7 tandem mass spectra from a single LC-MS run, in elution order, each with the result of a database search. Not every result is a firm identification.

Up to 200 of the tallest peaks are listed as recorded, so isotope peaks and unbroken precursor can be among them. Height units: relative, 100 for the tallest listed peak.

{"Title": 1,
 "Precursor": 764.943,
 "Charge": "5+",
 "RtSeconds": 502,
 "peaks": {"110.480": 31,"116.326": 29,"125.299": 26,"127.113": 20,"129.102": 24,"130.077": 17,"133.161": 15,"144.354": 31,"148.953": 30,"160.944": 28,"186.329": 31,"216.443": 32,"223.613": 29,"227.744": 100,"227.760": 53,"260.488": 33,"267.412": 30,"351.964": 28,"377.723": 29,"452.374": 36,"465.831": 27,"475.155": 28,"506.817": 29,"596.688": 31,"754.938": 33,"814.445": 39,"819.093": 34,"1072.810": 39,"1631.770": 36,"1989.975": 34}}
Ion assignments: nothing assigned
Best candidate: no peptide assigned

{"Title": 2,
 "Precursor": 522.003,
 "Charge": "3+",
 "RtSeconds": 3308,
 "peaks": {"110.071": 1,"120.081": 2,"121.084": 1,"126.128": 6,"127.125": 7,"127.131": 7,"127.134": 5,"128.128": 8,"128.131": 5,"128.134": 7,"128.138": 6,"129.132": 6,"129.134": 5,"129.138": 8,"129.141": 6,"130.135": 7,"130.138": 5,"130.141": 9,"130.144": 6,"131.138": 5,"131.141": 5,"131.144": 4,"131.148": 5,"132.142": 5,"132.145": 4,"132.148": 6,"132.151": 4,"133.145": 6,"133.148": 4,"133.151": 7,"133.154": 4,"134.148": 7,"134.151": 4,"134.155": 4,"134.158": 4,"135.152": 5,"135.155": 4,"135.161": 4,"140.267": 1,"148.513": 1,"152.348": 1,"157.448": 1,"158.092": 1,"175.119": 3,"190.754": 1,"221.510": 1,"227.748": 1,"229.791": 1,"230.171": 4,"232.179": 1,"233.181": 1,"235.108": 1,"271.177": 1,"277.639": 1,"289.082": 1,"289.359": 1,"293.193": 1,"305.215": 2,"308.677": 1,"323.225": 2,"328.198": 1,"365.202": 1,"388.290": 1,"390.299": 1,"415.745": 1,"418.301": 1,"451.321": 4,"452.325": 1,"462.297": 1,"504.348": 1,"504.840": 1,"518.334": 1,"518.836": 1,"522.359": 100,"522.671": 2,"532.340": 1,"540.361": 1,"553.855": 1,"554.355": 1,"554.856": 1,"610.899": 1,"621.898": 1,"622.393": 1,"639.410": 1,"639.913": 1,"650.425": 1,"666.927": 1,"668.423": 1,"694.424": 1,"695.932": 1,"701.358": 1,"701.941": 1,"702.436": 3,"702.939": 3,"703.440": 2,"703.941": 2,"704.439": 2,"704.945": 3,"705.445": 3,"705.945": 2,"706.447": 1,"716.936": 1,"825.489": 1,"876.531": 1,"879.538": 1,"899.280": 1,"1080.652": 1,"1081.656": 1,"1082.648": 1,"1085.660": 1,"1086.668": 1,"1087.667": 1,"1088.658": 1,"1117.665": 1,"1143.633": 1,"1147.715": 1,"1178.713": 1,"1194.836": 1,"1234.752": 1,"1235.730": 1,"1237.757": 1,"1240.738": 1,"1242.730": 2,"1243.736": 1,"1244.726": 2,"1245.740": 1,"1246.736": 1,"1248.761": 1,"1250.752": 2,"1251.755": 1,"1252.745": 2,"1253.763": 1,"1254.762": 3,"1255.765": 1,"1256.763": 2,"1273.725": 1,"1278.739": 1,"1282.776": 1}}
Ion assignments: nothing assigned
Best candidate: not identified

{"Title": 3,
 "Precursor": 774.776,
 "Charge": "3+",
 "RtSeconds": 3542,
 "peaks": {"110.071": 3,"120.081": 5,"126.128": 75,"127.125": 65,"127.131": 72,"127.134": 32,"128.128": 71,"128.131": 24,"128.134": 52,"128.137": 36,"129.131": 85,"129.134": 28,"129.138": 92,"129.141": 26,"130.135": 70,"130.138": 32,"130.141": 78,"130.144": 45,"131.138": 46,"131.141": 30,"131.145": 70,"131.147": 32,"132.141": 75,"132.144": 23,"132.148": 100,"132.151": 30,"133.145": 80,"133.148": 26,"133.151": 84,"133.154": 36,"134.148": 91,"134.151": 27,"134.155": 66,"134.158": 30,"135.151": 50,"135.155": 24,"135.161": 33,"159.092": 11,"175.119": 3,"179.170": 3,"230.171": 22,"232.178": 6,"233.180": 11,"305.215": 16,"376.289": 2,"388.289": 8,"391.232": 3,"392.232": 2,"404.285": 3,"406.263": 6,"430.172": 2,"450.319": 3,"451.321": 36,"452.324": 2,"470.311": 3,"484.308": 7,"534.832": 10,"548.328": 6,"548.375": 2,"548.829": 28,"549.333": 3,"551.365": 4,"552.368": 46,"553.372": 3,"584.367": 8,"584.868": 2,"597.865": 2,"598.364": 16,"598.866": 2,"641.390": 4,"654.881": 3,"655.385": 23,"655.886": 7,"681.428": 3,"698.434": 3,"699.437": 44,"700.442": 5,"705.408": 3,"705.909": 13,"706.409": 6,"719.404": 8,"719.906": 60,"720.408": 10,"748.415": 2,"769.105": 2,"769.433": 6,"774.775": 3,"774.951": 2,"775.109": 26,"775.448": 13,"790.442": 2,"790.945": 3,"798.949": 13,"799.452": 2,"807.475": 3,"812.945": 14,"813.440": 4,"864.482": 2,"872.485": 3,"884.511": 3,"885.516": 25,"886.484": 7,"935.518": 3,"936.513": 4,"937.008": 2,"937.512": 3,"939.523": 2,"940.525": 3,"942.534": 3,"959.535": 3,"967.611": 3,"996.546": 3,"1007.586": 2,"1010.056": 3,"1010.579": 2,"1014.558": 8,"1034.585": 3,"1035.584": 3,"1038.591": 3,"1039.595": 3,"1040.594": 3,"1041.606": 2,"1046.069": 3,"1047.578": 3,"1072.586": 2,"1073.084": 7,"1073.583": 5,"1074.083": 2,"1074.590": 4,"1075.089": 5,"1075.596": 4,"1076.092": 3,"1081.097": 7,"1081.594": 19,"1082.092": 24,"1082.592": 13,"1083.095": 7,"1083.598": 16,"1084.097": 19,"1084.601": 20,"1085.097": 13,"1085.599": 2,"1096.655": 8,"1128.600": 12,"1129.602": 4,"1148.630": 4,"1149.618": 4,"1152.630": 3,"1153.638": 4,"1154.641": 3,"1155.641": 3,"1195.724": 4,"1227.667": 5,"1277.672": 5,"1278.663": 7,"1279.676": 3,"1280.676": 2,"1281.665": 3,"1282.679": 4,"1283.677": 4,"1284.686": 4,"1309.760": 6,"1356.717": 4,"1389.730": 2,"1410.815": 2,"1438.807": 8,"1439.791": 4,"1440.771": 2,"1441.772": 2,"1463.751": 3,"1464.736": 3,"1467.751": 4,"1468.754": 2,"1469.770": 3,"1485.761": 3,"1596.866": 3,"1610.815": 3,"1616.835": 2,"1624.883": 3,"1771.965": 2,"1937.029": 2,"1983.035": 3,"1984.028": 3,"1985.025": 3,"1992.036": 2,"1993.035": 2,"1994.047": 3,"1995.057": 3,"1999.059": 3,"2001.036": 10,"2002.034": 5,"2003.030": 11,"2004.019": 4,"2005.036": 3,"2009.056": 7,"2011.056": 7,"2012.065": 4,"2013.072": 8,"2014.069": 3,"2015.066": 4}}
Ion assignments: nothing assigned
Best candidate: no confident match

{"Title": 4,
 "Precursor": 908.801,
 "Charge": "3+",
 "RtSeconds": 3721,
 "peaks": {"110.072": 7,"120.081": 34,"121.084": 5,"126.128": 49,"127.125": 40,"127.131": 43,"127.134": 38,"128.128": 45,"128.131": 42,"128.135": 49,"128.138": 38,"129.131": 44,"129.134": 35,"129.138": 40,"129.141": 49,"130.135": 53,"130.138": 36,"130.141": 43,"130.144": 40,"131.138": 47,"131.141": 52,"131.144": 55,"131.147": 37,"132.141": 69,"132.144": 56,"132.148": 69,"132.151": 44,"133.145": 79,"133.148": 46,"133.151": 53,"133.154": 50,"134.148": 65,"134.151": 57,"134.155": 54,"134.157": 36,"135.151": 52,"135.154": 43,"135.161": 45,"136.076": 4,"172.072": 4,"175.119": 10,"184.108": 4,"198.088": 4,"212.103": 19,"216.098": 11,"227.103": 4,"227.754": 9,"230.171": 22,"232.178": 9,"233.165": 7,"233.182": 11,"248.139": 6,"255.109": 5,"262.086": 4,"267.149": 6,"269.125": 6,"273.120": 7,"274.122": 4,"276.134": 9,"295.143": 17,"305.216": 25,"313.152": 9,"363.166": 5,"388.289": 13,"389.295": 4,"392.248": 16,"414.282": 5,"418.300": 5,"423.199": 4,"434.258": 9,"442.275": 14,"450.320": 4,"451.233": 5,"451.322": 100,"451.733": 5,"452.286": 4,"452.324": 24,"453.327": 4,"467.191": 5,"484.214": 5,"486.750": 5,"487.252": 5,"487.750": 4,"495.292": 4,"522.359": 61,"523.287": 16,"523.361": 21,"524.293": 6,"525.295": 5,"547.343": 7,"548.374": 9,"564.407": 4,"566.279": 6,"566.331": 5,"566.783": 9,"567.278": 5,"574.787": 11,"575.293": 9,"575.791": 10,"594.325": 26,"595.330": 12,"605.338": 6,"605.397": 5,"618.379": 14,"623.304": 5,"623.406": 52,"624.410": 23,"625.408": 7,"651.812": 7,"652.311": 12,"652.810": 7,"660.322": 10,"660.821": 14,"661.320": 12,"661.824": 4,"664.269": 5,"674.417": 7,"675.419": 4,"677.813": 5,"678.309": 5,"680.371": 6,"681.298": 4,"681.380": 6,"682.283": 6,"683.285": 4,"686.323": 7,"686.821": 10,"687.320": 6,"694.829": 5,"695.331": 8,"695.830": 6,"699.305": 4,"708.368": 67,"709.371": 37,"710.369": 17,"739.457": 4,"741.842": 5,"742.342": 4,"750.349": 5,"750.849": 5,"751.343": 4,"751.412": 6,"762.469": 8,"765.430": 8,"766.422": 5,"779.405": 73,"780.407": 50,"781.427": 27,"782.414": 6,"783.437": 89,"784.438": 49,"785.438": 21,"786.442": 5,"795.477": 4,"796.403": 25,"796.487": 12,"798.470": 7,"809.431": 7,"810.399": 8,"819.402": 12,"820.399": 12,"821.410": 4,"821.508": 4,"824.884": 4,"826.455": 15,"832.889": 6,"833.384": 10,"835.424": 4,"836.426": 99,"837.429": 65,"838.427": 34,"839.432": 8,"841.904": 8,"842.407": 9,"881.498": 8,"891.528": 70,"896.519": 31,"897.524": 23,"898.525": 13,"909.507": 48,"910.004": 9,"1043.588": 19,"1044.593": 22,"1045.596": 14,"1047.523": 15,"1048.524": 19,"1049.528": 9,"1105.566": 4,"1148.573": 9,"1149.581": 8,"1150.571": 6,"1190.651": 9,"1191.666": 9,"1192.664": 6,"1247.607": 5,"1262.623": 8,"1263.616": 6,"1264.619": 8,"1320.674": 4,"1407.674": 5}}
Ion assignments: nothing assigned
Best candidate: unidentified

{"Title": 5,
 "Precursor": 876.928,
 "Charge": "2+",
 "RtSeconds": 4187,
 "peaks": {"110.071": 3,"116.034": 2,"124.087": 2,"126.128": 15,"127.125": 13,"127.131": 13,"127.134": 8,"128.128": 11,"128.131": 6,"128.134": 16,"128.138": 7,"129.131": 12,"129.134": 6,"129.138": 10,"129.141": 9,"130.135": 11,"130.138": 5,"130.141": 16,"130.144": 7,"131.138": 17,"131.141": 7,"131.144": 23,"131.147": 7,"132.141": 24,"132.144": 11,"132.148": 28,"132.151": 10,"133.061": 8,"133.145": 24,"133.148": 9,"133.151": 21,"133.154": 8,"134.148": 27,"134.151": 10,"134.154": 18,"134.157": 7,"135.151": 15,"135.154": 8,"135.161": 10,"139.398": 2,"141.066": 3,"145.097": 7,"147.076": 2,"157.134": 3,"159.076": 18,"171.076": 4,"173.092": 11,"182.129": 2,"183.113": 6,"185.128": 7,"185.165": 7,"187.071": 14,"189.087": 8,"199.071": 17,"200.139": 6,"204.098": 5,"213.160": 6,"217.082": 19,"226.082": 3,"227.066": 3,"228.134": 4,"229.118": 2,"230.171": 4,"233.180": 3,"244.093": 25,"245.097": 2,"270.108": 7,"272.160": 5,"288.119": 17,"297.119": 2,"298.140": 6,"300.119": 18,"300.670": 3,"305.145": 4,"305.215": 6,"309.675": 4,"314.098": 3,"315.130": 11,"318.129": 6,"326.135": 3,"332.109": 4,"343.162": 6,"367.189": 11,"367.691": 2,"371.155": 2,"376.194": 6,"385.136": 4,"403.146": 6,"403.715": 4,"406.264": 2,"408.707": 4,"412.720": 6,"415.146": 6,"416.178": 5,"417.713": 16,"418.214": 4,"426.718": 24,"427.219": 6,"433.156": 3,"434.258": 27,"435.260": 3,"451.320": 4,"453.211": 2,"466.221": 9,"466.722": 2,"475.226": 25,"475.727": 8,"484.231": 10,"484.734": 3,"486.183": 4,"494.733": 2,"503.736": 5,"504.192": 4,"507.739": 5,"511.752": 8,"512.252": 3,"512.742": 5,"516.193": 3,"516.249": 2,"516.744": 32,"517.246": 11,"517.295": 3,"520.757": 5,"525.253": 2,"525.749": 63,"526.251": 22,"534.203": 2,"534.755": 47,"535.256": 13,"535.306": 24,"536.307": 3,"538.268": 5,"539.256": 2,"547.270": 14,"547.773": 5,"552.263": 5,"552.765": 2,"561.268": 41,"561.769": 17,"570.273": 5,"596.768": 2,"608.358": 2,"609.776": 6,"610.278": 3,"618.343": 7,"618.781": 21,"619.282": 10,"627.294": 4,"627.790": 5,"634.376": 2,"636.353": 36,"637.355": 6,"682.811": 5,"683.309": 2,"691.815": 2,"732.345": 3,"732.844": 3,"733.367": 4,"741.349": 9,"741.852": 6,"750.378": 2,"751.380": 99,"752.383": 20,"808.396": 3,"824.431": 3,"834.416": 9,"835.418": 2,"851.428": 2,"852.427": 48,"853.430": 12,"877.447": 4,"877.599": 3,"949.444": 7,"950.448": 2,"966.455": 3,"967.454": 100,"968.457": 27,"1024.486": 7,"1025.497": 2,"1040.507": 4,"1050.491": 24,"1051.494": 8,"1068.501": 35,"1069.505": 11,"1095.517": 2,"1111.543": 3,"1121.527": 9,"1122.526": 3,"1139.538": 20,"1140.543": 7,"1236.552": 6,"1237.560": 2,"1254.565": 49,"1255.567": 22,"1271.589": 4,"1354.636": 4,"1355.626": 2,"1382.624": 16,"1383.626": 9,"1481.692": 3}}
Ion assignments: nothing assigned
Best candidate: no reliable match

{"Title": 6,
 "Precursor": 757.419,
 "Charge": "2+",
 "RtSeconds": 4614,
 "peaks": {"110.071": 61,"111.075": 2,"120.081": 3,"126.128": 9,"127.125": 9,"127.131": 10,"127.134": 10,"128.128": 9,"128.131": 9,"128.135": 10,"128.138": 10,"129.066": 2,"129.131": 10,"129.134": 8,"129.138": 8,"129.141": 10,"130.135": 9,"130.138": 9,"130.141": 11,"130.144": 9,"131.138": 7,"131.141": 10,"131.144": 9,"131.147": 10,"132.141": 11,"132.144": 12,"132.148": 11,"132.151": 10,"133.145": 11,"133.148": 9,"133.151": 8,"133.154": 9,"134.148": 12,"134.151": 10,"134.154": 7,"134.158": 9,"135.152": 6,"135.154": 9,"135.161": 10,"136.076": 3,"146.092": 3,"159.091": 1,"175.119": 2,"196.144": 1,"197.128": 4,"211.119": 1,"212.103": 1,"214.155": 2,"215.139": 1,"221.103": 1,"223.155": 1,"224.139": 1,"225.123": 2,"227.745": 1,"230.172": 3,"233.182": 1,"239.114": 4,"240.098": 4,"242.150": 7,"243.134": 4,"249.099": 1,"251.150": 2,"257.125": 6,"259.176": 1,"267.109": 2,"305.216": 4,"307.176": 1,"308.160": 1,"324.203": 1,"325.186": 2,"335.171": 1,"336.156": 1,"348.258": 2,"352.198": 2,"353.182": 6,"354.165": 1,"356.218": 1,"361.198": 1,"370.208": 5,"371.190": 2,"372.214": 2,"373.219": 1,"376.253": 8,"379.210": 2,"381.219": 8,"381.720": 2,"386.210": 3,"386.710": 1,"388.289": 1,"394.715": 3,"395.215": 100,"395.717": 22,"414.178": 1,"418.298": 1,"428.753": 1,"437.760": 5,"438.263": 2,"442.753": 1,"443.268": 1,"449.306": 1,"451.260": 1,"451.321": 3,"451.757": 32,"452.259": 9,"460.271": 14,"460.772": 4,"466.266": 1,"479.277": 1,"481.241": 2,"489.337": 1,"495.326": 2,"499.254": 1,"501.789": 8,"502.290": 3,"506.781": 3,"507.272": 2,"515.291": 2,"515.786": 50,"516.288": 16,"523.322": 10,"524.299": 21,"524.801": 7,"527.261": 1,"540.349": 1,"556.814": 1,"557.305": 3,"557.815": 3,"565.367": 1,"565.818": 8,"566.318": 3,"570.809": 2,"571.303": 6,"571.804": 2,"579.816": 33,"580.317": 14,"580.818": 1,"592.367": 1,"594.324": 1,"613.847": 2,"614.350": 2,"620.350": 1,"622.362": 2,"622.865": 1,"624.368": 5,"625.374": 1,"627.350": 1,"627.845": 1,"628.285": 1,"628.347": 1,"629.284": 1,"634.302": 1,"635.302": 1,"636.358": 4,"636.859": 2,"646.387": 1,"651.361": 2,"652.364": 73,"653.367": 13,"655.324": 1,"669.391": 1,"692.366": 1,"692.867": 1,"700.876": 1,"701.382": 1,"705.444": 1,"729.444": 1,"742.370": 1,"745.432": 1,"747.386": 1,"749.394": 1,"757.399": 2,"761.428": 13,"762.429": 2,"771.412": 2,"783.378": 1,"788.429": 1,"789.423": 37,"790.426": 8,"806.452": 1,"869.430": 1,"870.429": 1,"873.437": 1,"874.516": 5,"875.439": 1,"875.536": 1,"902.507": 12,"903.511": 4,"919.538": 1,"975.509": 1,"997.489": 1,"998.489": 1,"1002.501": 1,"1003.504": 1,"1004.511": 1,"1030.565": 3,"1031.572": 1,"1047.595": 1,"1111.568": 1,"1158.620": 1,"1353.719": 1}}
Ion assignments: nothing assigned
Best candidate: none found

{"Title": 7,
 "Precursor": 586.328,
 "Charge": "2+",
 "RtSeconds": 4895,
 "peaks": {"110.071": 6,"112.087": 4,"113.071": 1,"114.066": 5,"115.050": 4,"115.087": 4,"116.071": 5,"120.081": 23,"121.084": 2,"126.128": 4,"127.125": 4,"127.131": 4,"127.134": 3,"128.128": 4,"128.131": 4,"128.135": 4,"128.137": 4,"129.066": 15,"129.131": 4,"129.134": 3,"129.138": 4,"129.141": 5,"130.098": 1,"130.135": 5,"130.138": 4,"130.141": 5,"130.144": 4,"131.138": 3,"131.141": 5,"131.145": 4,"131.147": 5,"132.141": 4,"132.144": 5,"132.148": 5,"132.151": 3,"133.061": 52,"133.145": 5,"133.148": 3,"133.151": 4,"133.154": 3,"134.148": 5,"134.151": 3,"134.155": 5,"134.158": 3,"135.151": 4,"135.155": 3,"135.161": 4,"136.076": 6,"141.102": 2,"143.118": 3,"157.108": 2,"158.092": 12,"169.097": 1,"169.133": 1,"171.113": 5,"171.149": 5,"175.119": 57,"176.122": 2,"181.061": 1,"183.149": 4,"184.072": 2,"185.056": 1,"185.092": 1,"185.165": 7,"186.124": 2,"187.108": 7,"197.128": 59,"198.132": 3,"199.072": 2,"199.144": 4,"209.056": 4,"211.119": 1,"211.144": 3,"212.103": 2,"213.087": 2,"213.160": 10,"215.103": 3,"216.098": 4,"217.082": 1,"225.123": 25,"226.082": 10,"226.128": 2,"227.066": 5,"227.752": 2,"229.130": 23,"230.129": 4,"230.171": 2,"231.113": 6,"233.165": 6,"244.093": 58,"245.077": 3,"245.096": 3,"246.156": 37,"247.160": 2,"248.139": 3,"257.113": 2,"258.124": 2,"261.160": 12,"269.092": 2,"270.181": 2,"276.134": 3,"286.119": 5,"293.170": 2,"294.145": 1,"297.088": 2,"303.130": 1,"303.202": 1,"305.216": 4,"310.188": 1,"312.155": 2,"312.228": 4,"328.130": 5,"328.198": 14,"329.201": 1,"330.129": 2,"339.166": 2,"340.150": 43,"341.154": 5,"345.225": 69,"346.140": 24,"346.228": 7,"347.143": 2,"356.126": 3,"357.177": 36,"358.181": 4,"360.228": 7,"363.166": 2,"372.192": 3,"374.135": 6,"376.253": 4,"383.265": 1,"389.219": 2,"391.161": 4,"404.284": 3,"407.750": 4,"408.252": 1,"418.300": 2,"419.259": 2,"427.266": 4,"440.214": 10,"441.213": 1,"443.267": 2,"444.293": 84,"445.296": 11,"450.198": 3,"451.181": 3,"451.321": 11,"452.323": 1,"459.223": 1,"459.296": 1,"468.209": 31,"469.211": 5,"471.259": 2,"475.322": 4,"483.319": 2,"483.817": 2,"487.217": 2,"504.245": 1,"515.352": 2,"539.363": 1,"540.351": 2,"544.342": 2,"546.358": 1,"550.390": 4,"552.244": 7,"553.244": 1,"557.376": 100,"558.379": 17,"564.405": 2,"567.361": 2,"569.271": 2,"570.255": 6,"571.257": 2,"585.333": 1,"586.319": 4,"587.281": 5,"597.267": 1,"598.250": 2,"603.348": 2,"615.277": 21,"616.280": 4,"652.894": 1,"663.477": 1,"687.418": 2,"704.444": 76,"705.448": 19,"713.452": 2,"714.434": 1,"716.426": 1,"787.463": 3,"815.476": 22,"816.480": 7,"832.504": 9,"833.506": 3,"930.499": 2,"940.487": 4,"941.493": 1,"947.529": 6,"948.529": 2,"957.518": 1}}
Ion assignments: nothing assigned
Best candidate: no reliable match

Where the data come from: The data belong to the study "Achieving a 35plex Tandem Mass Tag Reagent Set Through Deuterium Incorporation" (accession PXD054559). Material from Homo sapiens was analysed. Sample conditions: material: cells. The protease here was trypsin. Fragmentation method: HCD.